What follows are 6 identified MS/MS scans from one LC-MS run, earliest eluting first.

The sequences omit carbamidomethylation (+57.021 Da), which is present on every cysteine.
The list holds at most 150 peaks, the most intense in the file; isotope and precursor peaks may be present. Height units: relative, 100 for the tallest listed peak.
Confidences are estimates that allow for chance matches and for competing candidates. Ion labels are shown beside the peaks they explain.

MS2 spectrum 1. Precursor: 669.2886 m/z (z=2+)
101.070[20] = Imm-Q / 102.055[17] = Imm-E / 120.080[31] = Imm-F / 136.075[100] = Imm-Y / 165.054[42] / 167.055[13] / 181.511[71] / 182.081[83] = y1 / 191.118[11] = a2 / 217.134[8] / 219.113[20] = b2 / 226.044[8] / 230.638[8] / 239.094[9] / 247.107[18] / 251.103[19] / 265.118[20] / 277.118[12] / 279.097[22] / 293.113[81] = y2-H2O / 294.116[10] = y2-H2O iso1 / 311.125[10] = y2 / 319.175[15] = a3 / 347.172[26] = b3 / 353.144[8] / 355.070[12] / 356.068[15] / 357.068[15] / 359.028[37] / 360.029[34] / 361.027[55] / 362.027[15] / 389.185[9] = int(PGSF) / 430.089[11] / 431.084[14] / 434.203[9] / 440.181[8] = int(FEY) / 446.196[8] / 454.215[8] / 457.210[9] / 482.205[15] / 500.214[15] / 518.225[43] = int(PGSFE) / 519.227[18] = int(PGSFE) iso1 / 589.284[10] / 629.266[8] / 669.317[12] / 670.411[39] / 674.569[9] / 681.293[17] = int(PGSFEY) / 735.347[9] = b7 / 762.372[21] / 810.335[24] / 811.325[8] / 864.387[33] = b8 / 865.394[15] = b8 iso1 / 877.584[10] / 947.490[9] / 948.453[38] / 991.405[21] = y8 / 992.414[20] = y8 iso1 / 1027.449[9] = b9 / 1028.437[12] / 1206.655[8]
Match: FAQPGSFEYEY (very high)
Calculated mass: 1336.5612 Da
From protein: Non-POU domain-containing octamer-binding protein (NONO, Q15233)
Neutral mass: 1336.563 Da

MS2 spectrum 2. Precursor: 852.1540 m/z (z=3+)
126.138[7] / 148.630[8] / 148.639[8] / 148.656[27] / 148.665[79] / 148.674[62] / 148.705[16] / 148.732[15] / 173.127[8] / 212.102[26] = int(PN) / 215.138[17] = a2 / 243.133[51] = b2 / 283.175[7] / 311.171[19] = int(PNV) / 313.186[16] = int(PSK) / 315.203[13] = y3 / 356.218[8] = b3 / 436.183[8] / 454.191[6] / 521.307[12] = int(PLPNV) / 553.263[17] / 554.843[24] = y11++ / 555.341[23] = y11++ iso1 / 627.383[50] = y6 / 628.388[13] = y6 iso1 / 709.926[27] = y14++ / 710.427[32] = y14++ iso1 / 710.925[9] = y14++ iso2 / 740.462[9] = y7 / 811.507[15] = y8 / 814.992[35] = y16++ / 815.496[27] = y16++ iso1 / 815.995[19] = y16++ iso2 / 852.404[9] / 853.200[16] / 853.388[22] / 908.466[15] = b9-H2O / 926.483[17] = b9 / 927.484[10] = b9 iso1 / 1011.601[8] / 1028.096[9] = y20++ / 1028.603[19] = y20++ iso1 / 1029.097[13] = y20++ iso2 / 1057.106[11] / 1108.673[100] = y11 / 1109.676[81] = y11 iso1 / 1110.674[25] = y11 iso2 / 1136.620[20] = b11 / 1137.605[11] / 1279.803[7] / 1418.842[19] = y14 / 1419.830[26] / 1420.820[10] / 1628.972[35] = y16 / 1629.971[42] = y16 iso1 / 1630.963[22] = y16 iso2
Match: LEISGPETVPLPNVPSIALPSKPAK (high)
Calculated mass: 2553.4418 Da
From protein: Charged multivesicular body protein 4b (CHMP4B, Q9H444)
Neutral mass: 2553.440 Da

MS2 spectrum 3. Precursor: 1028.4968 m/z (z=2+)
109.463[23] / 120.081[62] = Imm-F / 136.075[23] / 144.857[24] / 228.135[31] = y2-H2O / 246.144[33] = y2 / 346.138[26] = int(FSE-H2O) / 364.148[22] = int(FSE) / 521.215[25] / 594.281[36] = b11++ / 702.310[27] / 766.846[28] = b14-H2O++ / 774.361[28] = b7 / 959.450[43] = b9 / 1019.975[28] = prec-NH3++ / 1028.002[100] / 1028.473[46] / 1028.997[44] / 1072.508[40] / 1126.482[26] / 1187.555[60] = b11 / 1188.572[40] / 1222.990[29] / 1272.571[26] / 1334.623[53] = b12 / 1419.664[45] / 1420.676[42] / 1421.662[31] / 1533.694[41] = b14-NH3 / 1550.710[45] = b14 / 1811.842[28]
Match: KLDTNSDGQLDFSEFLNL (high)
Calculated mass: 2054.9797 Da
From protein: Protein S100-A11 (S100A11, P31949)
Neutral mass: 2054.979 Da

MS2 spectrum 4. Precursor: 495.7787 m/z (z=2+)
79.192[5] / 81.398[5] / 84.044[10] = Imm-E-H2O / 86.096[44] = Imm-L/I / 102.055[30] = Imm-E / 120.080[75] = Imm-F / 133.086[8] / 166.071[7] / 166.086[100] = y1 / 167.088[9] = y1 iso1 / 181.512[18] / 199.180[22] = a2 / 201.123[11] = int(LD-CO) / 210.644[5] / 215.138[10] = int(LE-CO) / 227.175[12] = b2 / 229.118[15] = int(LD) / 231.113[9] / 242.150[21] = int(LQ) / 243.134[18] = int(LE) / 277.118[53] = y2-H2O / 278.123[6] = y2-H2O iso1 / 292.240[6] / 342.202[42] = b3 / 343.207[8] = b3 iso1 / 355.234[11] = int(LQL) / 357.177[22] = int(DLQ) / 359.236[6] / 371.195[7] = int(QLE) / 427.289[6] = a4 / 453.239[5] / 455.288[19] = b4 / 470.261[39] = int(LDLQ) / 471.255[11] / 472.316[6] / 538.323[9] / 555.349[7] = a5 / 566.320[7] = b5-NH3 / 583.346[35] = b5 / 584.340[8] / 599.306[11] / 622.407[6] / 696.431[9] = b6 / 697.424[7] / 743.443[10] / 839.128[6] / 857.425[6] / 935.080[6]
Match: ILDLQLEF (very high)
Calculated mass: 989.5433 Da
From protein: Leucine--tRNA ligase, cytoplasmic (LARS1, Q9P2J5)
Neutral mass: 989.543 Da

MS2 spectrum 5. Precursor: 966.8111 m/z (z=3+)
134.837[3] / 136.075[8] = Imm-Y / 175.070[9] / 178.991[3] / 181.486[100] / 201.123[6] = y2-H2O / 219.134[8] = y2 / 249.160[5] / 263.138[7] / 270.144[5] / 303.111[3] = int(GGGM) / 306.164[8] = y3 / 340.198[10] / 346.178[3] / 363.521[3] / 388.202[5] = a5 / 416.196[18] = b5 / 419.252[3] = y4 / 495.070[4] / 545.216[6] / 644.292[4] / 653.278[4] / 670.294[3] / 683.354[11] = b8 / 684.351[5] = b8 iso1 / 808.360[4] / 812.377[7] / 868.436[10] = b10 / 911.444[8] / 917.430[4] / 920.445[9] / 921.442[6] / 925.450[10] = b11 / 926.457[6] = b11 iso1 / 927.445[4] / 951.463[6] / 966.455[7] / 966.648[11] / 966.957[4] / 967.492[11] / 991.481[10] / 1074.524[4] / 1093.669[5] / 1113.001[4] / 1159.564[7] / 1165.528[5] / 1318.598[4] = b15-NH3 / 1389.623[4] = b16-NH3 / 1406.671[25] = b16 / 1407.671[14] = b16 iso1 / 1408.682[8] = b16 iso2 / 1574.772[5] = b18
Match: LGGGMPGLGQGPPTDAPAVDTAEQVYISSL (high)
Calculated mass: 2897.4117 Da
From protein: 26S proteasome non-ATPase regulatory subunit 14 (PSMD14, O00487)
Neutral mass: 2897.411 Da

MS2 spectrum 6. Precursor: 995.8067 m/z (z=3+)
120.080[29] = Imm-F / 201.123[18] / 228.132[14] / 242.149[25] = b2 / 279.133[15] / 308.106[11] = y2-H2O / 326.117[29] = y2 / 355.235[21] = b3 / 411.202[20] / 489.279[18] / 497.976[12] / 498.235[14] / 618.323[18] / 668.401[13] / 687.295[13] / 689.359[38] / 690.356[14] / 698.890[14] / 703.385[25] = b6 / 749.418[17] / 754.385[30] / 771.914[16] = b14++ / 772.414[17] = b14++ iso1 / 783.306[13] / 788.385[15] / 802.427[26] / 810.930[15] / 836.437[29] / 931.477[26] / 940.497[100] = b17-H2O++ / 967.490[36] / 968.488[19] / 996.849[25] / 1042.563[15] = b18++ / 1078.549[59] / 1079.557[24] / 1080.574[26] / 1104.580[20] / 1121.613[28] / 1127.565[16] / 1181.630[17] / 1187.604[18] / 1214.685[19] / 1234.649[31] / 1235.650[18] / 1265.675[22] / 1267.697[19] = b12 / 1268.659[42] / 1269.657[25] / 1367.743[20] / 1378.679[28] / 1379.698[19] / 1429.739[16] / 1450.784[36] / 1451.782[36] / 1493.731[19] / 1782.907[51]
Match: IQLPHNPGPITVQFINQWMNDTDCF (high)
Calculated mass: 2984.3949 Da
From protein: Importin-8 (IPO8, O15397)
Neutral mass: 2984.398 Da

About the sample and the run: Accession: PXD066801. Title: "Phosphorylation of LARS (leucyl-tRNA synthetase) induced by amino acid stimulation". Species: Homo sapiens. Sample conditions: strain: HEK293T; material: cells; genotype: overexpression of FLAG-tagged LARS; extract: anti-FLAG affinity purification, in-gel digest of LARS band. Proteins were digested with trypsin. The experiment used Orbitrap Eclipse as its mass spectrometer.